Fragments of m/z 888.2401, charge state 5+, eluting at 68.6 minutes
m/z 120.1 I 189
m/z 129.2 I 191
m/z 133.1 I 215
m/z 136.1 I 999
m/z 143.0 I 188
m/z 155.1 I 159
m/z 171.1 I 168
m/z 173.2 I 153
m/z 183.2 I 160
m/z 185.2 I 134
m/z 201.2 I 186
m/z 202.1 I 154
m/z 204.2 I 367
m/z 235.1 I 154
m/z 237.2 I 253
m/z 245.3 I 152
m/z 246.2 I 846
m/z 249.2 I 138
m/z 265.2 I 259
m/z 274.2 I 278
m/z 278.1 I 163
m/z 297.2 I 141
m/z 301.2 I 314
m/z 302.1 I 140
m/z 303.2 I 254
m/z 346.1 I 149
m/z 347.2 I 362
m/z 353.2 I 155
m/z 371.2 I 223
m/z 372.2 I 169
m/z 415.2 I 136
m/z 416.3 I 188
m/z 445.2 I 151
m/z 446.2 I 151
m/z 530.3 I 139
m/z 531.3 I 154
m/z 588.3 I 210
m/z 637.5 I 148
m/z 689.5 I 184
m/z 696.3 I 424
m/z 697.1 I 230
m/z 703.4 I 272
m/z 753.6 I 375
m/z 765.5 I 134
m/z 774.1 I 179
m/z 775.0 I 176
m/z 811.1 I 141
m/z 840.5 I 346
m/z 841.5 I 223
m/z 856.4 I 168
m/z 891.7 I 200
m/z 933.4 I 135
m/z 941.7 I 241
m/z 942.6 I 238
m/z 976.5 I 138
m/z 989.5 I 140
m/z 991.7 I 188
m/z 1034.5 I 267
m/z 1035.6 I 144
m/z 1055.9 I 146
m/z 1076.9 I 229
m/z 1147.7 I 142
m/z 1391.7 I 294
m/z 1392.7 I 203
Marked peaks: 204.2 y2 +GK, 303.2 y3 +V, 416.3 y4 +I, 531.3 y5 +D, 588.3 y6 +G, 703.4 y7 +N(deam), 840.5 y8 +H, 1034.5 y10 +GH, 1147.7 y11 +I, 1391.7 y13 +PF, 696.3 y13++, 753.6 y14++ +N, 891.7 y16++ +YL, 991.7 y18++ +VT, 1076.9 y20++ +GI, 274.2 b2 +C(cam)I, 445.2 b4 +NG, 774.1 b14++, 371.2 b3-NH3, 133.1 a1, 246.2 a2, 530.3 a5, 120.1 imm. F, 136.1 imm. Y, 841.5 y8 M+1, 1035.6 y10 M+1, 1392.7 y13 M+1
Peptide: C(cam)INGITANKEVC(cam)EGYVYNSIGIVTYLNPFIGHHN(deam)GDIVGK (0.90)
Elemental formula: C197H302N52O61S2
Share of listed intensity explained: 54%
Bonds covered: 17 of 39
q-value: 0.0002
Protein: Aspartate ammonia-lyase (aspA, Q8XDS0)
Position in protein: 390-429
Taxon: Escherichia coli
Order not shown by the fragments: C1-I2, N3-G4, I5-G14, Y15-I20, G21-I22, V23-T24, Y25-L26, P28-F29, G31-H32, G39-K40

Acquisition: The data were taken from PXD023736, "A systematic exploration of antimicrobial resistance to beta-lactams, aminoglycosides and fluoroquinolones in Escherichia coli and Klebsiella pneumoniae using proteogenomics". The origin of the sample is Escherichia coli. Overnight Mueller-Hinton II broth cultures pelleted; lysis in deoxycholate buffer with heat and sonication, reduction, alkylation, acetone precipitation, trypsin digestion; nano-LC C18 90-min gradient, Orbitrap Fusion Lumos DDA, HCD with ion trap MS/MS. Conditions of this sample: material: cell pellet; medium: Mueller-Hinton II broth; time: overnight culture. The protease used was trypsin. Spectra from Orbitrap Fusion Lumos, fragmentation method HCD. MS2 resolution: low (0.5 m/z tolerance).